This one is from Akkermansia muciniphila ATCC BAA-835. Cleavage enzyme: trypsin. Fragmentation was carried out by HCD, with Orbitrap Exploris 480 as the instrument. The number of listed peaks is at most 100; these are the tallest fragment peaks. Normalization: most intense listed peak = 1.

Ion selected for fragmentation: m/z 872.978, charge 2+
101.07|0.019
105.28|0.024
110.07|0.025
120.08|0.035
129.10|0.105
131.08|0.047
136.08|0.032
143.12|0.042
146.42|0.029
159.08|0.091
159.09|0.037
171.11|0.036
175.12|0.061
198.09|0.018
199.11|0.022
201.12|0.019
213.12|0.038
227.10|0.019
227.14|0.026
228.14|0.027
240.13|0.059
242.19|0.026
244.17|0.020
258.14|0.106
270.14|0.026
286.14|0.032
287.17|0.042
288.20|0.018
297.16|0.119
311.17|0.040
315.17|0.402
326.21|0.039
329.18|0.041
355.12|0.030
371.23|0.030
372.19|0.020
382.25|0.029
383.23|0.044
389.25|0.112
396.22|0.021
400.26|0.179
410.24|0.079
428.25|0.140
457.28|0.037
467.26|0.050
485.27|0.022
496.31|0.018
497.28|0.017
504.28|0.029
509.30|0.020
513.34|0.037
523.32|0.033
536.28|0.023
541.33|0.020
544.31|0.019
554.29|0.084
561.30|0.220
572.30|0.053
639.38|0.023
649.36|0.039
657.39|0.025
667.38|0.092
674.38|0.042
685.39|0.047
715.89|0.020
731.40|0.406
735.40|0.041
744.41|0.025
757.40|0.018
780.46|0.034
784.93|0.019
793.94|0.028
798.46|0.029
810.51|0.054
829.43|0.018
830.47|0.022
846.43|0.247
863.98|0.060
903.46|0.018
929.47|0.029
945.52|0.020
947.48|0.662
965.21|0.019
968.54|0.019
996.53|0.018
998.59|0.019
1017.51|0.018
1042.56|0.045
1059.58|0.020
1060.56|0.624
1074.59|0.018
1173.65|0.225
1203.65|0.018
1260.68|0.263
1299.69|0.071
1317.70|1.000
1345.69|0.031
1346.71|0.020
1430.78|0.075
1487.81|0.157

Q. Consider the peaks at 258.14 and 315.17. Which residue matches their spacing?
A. Observed difference: 57.03. Matching residue: glycine (G). Residue mass: 57.02.

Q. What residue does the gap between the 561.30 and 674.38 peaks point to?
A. The gap is 113.08, which matches leucine or isoleucine (L/I), residue mass 113.08.

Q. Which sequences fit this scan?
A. SAVGIGSLLTDGIGDTLR
Confidence: almost certain

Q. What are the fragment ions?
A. 175.12 [y1] | 288.20 [y2] | 389.25 [y3] | 504.28 [y4] | 561.30 [y5] | 674.38 [y6] | 731.40 [y7] | 846.43 [y8] | 947.48 [y9] | 1060.56 [y10] | 1173.65 [y11] | 1260.68 [y12] | 1317.70 [y13] | 1430.78 [y14] | 715.89 [y14^2] | 1487.81 [y15] | 744.41 [y15^2] | 793.94 [y16^2] | 159.08 [b2] | 258.14 [b3] | 315.17 [b4] | 428.25 [b5] | 485.27 [b6] | 572.30 [b7] | 685.39 [b8] | 929.47 [y9-H2O] | 1042.56 [y10-H2O] | 1299.69 [y13-H2O] | 735.40 [y15-H2O^2] | 784.93 [y16-H2O^2] | 240.13 [b3-H2O] | 297.16 [b4-H2O] | 410.24 [b5-H2O] | 467.26 [b6-H2O] | 554.29 [b7-H2O] | 667.38 [b8-H2O] | 780.46 [b9-H2O] | 996.53 [b11-H2O] | 131.08 [a2] | 287.17 [a4] | 400.26 [a5] | 457.28 [a6] | 544.31 [a7] | 657.39 [a8] | 143.12 [internal AV-CO] | 171.11 [internal AV] | 201.12 [internal SL] | 228.14 [internal AVG] | 286.14 [internal DGI] | 371.23 [internal IGSL]